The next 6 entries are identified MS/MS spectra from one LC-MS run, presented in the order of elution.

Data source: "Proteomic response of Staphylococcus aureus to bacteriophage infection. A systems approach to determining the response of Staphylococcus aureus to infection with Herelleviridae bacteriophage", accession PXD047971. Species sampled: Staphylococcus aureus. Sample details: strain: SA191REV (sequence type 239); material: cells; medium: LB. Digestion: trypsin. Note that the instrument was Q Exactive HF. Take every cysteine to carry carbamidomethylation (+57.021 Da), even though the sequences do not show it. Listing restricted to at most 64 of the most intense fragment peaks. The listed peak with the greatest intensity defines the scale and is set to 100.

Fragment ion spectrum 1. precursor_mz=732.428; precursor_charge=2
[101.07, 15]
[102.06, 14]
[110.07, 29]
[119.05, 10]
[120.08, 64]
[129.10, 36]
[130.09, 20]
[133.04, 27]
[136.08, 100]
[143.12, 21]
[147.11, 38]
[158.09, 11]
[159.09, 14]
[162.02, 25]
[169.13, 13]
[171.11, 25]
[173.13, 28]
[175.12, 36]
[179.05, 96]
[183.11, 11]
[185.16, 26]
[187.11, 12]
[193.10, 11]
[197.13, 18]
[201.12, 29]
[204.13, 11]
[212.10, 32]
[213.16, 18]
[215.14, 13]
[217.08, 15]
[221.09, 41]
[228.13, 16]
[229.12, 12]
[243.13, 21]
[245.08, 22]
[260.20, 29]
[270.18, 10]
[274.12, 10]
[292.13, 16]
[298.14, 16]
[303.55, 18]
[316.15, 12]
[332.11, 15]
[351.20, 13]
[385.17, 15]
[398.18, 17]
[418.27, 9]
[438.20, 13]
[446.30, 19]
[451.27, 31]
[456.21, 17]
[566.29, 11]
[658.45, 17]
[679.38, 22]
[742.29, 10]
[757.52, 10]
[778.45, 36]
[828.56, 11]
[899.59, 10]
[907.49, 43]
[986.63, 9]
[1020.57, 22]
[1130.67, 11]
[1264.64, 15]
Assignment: YGLGSSAAVLVSVIK
Confidence: almost certain, 99%
Not ruled out: -
PTMs: none | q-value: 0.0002
Peak annotations: 147.11: y1, 260.20: y2, 446.30: y4, 658.45: y6, 757.52: y7, 828.56: y8, 899.59: y9, 986.63: y10, 1130.67: y12, 221.09: b2, 129.10: y1-H2O, 130.09: y1-NH3, 193.10: a2, 228.13: internal GLG, 136.08: immonium Y
Probable second peptide in the scan: LSDELEVLDYIR (2+), giving 175.12: y1, 201.12: b2, 316.15: b3, 451.27: y3, 566.29: y4, 679.38: y5, 778.45: y6, 907.49: y7, 1020.57: y8, 1264.64: y10

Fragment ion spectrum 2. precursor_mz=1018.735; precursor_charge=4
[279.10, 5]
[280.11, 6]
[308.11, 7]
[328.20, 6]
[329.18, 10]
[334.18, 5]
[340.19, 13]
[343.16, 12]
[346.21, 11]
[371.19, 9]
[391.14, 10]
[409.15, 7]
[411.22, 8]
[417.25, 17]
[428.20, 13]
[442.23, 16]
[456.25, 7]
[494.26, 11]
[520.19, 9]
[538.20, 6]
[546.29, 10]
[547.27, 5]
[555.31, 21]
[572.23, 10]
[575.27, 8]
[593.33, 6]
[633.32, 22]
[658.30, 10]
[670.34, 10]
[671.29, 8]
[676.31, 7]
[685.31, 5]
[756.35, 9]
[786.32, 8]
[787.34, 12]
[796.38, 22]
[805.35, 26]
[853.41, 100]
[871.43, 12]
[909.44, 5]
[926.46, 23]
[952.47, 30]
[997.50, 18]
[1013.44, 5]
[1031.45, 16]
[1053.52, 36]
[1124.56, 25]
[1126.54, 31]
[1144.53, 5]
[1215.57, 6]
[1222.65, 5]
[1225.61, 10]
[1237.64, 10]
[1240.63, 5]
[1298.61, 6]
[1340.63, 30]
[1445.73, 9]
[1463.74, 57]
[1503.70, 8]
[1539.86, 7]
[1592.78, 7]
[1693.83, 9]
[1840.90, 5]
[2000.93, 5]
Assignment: VAAEAIDGQAAEVDYIGMPAVCFTEPELATVGYSEAQAK
Confidence: almost certain, 99%
Not ruled out: -
PTMs: only the fixed ones | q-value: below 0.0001
Peak annotations: 346.21: y3, 417.25: y4, 546.29: y5, 633.32: y6, 796.38: y7, 853.41: y8, 952.47: y9, 1053.52: y10, 1124.56: y11, 1237.64: y12, 1463.74: y14, 1592.78: y15, 1693.83: y16, 1840.90: y17, 2000.93: y18, 371.19: b4, 442.23: b5, 555.31: b6, 670.34: b7, 926.46: b10, 997.50: b11, 1126.54: b12, 1225.61: b13, 1340.63: b14, 1503.70: b15, 328.20: y3-H2O, 329.18: y3-NH3, 1445.73: y14-H2O, 279.10: internal DY, 280.11: internal CF-CO, 308.11: internal CF, 334.18: internal YIG, 340.19: internal PEL, 343.16: internal AAEA, 391.14: internal CFT-H2O, 409.15: internal CFT, 411.22: internal PELA, 428.20: internal PAVC, 538.20: internal CFTE, 575.27: internal PAVCF, 676.31: internal PAVCFT

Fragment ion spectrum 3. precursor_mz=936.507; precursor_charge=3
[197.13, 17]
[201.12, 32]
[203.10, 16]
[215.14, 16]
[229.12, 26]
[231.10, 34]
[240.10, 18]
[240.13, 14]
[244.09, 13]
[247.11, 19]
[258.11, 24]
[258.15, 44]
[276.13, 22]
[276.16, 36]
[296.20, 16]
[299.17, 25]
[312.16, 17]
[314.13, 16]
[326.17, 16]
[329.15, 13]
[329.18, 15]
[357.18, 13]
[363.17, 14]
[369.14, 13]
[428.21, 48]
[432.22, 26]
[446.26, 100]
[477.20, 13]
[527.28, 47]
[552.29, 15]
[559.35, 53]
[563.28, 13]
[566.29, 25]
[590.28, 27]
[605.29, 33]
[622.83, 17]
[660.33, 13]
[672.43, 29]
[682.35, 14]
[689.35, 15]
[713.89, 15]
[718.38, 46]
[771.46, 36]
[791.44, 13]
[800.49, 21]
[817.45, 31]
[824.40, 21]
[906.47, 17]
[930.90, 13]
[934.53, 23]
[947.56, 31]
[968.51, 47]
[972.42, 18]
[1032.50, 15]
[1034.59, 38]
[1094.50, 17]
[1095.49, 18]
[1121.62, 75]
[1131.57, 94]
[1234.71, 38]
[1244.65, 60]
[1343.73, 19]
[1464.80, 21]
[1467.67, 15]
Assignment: VAQEVKPTDYLVTELSSFQLLGIEK
Confidence: almost certain, 99%
Not ruled out: -
PTMs: none | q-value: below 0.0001
Peak annotations: 276.16: y2, 446.26: y4, 559.35: y5, 672.43: y6, 800.49: y7, 947.56: y8, 1034.59: y9, 1121.62: y10, 1234.71: y11, 1464.80: y13, 299.17: b3, 428.21: b4, 527.28: b5, 968.51: b9, 1131.57: b10, 566.29: b10++, 1244.65: b11, 622.83: b11++, 1343.73: b12, 258.15: y2-H2O, 713.89: b13-H2O++, 201.12: internal VT, 203.10: internal TE-CO, 229.12: internal EV, 231.10: internal TE, 240.10: internal QE-H2O, 258.11: internal QE, 276.13: internal FQ, 314.13: internal PTD, 329.15: internal AQE, 357.18: internal QEV, 363.17: internal SFQ, 477.20: internal PTDY, 590.28: internal PTDYL, 689.35: internal PTDYLV

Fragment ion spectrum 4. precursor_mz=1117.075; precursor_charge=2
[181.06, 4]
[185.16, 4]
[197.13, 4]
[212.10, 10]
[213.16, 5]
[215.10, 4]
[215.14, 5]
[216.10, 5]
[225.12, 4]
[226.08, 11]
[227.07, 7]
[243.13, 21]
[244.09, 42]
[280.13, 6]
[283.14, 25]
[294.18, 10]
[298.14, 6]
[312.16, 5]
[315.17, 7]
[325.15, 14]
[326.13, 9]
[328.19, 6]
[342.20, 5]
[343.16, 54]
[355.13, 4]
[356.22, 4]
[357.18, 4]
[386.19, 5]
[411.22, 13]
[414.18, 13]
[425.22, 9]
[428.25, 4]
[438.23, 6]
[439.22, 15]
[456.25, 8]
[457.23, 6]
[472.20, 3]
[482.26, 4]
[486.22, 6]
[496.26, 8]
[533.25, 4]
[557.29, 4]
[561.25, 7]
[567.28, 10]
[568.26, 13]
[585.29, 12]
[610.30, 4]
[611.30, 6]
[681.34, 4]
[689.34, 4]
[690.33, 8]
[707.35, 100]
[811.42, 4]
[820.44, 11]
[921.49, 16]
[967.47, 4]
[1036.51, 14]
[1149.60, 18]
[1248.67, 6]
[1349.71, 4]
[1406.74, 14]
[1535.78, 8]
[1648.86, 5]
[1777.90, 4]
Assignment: QDVIELEGTVLDTLPNAMFK
Confidence: almost certain, 99%
Not ruled out: -
PTMs: none | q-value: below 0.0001
Peak annotations: 294.18: y2, 425.22: y3, 496.26: y4, 610.30: y5, 707.35: y6, 820.44: y7, 921.49: y8, 1036.51: y9, 1149.60: y10, 1248.67: y11, 1349.71: y12, 1406.74: y13, 1535.78: y14, 1648.86: y15, 1777.90: y16, 244.09: b2, 343.16: b3, 456.25: b4, 585.29: b5, 690.33: y6-NH3, 226.08: b2-H2O, 227.07: b2-NH3, 325.15: b3-H2O, 326.13: b3-NH3, 438.23: b4-H2O, 439.22: b4-NH3, 567.28: b5-H2O, 568.26: b5-NH3, 681.34: b6-NH3, 967.47: b9-H2O, 216.10: a2, 315.17: a3, 428.25: a4, 557.29: a5, 185.16: internal VI-CO, 197.13: internal TL-H2O, 212.10: internal PN, 213.16: internal VI, 215.10: internal DV, 215.14: internal TL, 225.12: internal IE-H2O, 243.13: internal IE, 283.14: internal PNA, 328.19: internal DVI, 342.20: internal VIE, 356.22: internal IEL, 414.18: internal PNAM, 457.23: internal DVIE, 561.25: internal PNAMF

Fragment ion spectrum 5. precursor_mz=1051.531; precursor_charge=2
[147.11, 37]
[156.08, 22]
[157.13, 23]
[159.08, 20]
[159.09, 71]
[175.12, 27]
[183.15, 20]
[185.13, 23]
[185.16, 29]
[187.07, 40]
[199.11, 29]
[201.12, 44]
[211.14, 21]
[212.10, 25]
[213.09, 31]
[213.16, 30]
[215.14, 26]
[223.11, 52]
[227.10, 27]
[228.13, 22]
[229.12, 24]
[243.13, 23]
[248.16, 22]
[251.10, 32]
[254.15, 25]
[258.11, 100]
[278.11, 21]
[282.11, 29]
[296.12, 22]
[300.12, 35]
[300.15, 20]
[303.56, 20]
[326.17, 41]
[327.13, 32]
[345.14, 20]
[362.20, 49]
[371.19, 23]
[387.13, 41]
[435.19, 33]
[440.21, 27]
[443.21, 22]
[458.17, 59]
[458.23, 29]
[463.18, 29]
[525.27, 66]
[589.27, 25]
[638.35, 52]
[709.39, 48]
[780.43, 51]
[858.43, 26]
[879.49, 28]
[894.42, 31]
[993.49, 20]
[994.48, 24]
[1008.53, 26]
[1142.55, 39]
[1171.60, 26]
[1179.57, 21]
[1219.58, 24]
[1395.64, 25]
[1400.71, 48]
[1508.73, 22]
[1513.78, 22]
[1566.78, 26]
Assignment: ADALSMIGTAYEVAALYNTK
Confidence: almost certain, 99%
Not ruled out: -
PTMs: none | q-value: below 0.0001
Peak annotations: 147.11: y1, 248.16: y2, 362.20: y3, 525.27: y4, 638.35: y5, 709.39: y6, 780.43: y7, 879.49: y8, 1008.53: y9, 1171.60: y10, 1400.71: y13, 1513.78: y14, 187.07: b2, 258.11: b3, 371.19: b4, 458.23: b5, 589.27: b6, 440.21: b5-H2O, 159.08: a2, 300.15: internal DAL

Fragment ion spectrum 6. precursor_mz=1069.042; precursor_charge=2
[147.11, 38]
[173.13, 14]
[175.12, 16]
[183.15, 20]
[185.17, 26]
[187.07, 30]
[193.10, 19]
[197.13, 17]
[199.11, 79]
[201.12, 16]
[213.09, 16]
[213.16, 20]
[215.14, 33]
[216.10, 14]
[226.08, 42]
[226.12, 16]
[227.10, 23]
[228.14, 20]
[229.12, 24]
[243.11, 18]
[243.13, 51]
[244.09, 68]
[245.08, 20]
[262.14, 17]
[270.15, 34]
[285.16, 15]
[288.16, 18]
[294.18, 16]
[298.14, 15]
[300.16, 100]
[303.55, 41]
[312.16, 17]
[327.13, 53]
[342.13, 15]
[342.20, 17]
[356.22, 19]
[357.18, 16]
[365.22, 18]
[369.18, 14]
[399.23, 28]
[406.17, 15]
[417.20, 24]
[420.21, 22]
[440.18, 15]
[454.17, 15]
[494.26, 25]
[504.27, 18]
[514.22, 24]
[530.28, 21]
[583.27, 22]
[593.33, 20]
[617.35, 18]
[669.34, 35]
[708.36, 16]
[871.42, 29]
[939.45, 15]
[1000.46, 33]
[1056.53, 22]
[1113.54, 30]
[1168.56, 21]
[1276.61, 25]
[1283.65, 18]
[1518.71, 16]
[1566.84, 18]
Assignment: ENNNVGIINIYFEILEDK
Confidence: highly likely, 90%
Not ruled out: -
PTMs: none | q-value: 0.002
Peak annotations: 147.11: y1, 262.14: y2, 504.27: y4, 617.35: y5, 1056.53: y8, 1283.65: y10, 1566.84: y13, 244.09: b2, 226.08: b2-H2O, 454.17: b4-H2O, 216.10: a2